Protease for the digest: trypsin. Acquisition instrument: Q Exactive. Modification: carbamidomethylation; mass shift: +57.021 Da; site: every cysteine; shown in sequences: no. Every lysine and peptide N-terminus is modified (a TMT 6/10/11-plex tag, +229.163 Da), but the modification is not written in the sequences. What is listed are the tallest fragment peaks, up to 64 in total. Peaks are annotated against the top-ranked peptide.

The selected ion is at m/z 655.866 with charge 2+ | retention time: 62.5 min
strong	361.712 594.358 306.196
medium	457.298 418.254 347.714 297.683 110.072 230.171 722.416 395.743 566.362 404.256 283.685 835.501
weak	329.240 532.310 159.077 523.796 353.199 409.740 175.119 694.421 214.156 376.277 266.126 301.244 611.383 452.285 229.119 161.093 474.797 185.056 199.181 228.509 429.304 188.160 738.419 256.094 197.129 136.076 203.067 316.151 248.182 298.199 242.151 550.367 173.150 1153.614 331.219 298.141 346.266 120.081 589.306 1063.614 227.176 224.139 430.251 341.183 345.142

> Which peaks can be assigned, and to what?
y2 +AA	161.093
b1 +V	329.240
b2 +Q	457.298
b3 +H	594.358
b4 +Q	722.416
b5 +L	835.501
b5²⁺	418.254
b6²⁺ +I	474.797
b7 +D	1063.614
b7²⁺	532.310
y4-H2O	345.142
b5-NH3²⁺	409.740
b7-NH3²⁺	523.796
a1	301.244
a2	429.304
a3	566.362
a4	694.421
internal IDS-H2O	298.141
internal IDS	316.151
Imm-H	110.072
cleaved tag	230.171

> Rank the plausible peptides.
VQHQLIDSAA
Certainty: almost certain, 99%

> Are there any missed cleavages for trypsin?
None present.

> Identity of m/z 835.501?
What appears at m/z 835.501 is b5, namely the first 5 residues (VQHQL), charge 1+.